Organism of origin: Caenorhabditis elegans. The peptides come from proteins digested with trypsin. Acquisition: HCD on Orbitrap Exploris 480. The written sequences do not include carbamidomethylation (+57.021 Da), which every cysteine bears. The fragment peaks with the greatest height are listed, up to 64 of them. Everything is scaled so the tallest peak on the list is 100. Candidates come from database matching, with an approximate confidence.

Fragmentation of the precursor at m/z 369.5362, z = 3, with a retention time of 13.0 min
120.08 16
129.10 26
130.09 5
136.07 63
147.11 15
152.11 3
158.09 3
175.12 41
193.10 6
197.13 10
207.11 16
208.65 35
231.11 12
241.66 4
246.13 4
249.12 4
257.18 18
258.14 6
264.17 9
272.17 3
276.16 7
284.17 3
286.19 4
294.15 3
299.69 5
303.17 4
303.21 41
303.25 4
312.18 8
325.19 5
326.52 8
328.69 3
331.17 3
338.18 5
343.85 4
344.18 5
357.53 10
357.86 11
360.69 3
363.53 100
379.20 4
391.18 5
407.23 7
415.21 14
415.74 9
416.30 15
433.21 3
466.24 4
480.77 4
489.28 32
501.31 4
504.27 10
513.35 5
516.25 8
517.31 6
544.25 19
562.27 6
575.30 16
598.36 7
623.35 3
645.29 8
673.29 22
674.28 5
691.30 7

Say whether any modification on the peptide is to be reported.
The answer is no.

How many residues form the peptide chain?
The peptide is 8 residues long.

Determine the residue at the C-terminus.
Arginine, symbol R.

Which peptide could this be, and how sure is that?
1) EFREELKR, 0.99

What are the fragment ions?
363.53,p-H2O+++
175.12,y1
303.21,y2
208.65,y3++
489.28,y7++
673.29,b5-H2O
544.25,b4-H2O
120.08,imm. F
416.30,y3
415.21,b3-H2O
415.74,y6++
264.17,y4-H2O++
326.52,y7+++
691.30,b5
407.23,y6-NH3++
562.27,b4
674.28,b5-NH3
249.12,a2
286.19,y2-NH3
480.77,y7-NH3++
433.21,b3
152.11,y2++
158.09,y1-NH3
328.69,y5-H2O++